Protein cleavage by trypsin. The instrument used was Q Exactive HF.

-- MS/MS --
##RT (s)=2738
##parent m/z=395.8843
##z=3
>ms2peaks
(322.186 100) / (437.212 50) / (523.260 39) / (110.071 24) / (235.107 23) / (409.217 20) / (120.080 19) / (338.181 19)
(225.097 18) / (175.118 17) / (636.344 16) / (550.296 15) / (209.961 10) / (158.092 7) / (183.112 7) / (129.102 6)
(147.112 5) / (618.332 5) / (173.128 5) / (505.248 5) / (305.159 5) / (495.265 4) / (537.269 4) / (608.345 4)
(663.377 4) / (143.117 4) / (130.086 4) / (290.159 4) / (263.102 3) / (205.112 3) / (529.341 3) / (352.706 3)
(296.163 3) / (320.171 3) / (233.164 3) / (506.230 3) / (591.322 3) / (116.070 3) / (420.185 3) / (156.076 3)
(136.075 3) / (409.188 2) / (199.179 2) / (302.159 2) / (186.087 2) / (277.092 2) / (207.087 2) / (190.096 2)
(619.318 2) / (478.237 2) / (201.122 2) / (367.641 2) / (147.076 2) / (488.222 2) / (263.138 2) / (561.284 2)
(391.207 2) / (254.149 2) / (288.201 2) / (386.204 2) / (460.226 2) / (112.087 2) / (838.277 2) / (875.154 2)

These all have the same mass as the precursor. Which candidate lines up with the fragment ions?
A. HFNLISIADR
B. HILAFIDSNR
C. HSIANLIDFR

Select C (HSIANLIDFR). Matched fragment ions of the b and y series: 1 for A, 1 for B and 11 for C.

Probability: 0.99
Assignments: 110.071 is immonium H | 112.087 is immonium R-NH3 | 120.080 is immonium F | 158.092 is y1-NH3 | 173.128 is int. SI-CO | 175.118 is y1 | 183.112 is int. SI-H2O | 186.087 is int. AN | 201.122 is int. SI | 205.112 is b4++ | 207.087 is b2-H2O | 225.097 is b2 | 235.107 is int. DF-CO | 263.102 is int. DF | 305.159 is y2-NH3 | 320.171 is b3-H2O | 322.186 is y2 | 338.181 is b3 | 386.204 is int. SIAN | 391.207 is b4-H2O | 409.217 is b4 | 420.185 is y3-NH3 | 437.212 is y3 | 495.265 is a5 | 505.248 is b5-H2O | 506.230 is b5-NH3 | 523.260 is b5 | 550.296 is y4 | 608.345 is a6 | 618.332 is b6-H2O | 619.318 is b6-NH3 | 636.344 is b6 | 663.377 is y5